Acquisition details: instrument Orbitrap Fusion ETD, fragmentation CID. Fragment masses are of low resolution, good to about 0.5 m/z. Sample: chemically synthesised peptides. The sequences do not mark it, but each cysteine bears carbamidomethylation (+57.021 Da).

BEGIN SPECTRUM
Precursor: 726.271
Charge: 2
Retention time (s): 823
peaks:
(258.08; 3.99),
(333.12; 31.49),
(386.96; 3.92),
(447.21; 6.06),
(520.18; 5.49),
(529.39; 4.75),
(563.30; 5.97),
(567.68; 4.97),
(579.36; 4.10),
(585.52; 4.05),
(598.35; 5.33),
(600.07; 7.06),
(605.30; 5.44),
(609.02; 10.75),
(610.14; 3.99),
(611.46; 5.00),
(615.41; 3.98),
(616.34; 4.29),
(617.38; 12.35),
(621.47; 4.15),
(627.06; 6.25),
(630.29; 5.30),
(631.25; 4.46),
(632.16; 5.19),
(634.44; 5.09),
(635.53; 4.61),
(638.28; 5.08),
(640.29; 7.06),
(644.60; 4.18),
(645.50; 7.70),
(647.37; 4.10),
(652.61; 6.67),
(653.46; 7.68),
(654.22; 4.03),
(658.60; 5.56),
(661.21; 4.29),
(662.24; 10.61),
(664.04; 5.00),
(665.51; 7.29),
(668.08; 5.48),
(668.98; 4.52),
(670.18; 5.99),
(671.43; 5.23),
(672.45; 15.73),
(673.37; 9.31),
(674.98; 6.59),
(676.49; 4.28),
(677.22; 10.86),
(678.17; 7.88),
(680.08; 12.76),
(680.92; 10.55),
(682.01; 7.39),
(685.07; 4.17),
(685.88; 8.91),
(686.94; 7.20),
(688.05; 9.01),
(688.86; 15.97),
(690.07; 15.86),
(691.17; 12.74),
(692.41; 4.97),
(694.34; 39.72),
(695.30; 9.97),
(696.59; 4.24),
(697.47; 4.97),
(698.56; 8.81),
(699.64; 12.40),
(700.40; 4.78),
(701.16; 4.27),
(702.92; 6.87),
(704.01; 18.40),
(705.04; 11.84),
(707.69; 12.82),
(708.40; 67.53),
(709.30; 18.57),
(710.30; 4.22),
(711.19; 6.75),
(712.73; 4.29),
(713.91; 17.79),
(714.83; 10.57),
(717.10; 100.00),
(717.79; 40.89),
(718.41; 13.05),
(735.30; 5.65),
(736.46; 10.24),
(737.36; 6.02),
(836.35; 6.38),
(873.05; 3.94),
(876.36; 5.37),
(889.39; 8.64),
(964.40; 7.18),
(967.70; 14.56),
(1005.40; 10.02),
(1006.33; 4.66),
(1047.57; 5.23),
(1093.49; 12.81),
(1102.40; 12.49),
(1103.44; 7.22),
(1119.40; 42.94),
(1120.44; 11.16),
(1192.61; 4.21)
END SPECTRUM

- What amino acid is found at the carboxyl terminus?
  That is glycine (G).

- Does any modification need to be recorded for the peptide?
  No, there is none to report.

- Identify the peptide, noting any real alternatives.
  {"CNCKPTDENPCG": 0.99}

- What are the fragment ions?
  258.08 b(2)-NH3 | 333.12 y(3) | 447.21 y(4) | 563.30 b(4) | 609.02 b(10)²⁺ | 632.16 a(5) | 688.86 b(11)²⁺ | 717.10 precursor-H2O²⁺ | 876.36 b(7) | 889.39 y(8) | 1005.40 b(8) | 1006.33 b(8) M+1 | 1102.40 b(9)-NH3 | 1103.44 b(9)-NH3 M+1 | 1119.40 b(9) | 1120.44 b(9) M+1